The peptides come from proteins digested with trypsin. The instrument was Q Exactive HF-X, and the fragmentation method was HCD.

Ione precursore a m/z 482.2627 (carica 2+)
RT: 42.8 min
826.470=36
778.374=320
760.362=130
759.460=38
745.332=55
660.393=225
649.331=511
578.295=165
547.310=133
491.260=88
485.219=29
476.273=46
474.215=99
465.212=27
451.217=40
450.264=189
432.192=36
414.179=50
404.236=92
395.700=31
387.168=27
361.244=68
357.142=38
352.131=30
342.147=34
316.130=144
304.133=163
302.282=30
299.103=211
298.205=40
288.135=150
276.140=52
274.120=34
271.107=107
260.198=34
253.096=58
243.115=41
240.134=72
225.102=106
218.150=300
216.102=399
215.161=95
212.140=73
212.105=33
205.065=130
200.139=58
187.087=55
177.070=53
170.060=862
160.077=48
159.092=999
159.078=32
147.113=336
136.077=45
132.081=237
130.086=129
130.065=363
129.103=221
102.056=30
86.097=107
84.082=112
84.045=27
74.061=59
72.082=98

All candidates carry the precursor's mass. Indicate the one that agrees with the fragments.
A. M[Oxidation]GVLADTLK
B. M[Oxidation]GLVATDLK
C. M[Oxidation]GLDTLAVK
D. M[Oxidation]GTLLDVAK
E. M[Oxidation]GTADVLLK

Option A, M[Oxidation]GVLADTLK. In terms of matched b and y ions, the counts are 9 for A, 6 for B, 3 for C, 4 for D and 4 for E.

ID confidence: confident
Fragment matches: 72.08 is V immonium, 74.06 is T immonium, 84.08 is K-NH3 immonium, 86.10 is L/I immonium, 129.10 is y1-H2O, 130.09 is y1-NH3, 147.11 is y1, 177.07 is a2, 205.07 is b2, 240.13 is b3-CH4SO, 260.20 is y2, 276.14 is a3, 304.13 is b3, 361.24 is y3, 450.26 is parent-CH4SO++, 476.27 is y4, 547.31 is y5, 660.39 is y6, 759.46 is y7
Probable second peptide in the scan: WEASSWAK, charge 2, m/z 482.73; its peaks: 218.15 is y2, 316.13 is b2, 387.17 is b3, 491.26 is y4, 578.30 is y5, 649.33 is y6, 778.37 is y7